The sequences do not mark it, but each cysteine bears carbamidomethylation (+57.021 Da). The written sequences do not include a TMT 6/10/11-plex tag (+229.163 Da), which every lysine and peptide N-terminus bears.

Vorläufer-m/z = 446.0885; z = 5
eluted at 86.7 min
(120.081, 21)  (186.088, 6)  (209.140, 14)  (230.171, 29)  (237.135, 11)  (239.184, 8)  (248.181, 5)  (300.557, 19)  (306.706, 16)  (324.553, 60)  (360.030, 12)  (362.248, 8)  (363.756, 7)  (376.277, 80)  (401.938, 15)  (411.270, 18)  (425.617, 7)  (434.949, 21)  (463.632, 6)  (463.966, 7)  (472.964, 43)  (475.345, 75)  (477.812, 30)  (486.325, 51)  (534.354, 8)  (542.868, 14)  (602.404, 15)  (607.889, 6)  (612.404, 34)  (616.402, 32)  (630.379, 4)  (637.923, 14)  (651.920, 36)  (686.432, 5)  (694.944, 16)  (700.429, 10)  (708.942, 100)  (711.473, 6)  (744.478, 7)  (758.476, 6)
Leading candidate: RKLDLFANVVHVK
Assignment confidence: 0.99
Calculated monoisotopic mass: 2225.3981 Da
Error: +3.6 ppm
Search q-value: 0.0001
Source protein: Isocitrate dehydrogenase [NAD] subunit, mitochondrial (Idh3b, Q91VA7)
Protein positions: 133-145
Protein's organism: Mus musculus
Neutral mass: 2225.406 Da
Order not fixed by the main ion series: R1-D4
Peak labels: 120.081 immonium F, 186.088 int AN, 209.140 int VH-CO, 230.171 intact tag, 237.135 int VH, 306.706 y3++, 324.553 b4+++, 362.248 b5+++, 363.756 b2-NH3++, 376.277 y1, 411.270 b6+++, 434.949 b7+++, 472.964 b8+++, 475.345 y2, 477.812 b4-NH3++, 486.325 b4++, 534.354 b5-NH3++, 542.868 b5++, 607.889 b6-NH3++, 612.404 y3, 616.402 b6++, 651.920 b7++, 700.429 b8-NH3++, 708.942 b8++, 711.473 y4, 758.476 b9++

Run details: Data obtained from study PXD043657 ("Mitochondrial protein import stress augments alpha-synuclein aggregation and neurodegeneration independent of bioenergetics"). Organism(s): Mus musculus. Sample conditions: material: spinal cord, Triton X-100 insoluble fraction; extract: 0.5% Triton X-100 insoluble fraction. Proteins were proteolysed with trypsin. The mass spectrometer was Orbitrap Fusion Lumos.